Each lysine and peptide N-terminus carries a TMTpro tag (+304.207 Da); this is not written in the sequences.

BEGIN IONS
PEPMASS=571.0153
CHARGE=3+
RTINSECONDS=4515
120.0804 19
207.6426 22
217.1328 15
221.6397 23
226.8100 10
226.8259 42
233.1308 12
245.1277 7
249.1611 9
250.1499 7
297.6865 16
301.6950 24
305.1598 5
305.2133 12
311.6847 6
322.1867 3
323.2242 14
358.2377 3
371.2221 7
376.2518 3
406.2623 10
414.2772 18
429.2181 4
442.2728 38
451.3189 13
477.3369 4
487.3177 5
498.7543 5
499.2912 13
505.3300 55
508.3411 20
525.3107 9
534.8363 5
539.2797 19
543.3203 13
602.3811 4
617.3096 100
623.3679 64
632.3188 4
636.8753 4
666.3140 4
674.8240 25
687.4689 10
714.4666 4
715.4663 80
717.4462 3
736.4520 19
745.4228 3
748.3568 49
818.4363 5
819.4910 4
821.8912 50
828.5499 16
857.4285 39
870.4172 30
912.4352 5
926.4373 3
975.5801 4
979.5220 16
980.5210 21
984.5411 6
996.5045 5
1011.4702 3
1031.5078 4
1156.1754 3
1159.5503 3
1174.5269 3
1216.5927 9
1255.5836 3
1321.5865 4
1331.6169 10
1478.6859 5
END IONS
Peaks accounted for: 451.3189 is y_1 | 508.3411 is y_2 | 623.3679 is y_3 | 736.4520 is y_4 | 406.2623 is b_1 | 505.3300 is b_2 | 602.3811 is b_3 | 715.4663 is b_4 | 828.5499 is b_5 | 975.5801 is b_6 | 819.4910 is y_5-CH4SO | 487.3177 is b_2-H2O | 477.3369 is a_2 | 687.4689 is a_4 | 305.2133 is cleaved tag
Match: TVPIIM[+15.9949]IDGK - 0.99
Elemental formula: C65[13C]14H137N13[15N]4O21S | Calculated mass: 1710.0247 Da | Precursor error: -0.4 ppm | Share of listed intensity explained: 29% | Protein match: Glutaredoxin (AZI86_18650, A0A150WFY1) | Location: 57-66 | Protein's organism: Bdellovibrio bacteriovorus | Residues the ladder does not order: none

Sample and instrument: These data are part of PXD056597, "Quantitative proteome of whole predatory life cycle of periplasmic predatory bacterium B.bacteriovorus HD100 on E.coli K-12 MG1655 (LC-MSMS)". The biological material was derived from Bdellovibrio bacteriovorus HD100. Digestion enzyme: trypsin. Mass spectrometer: Orbitrap Fusion Lumos.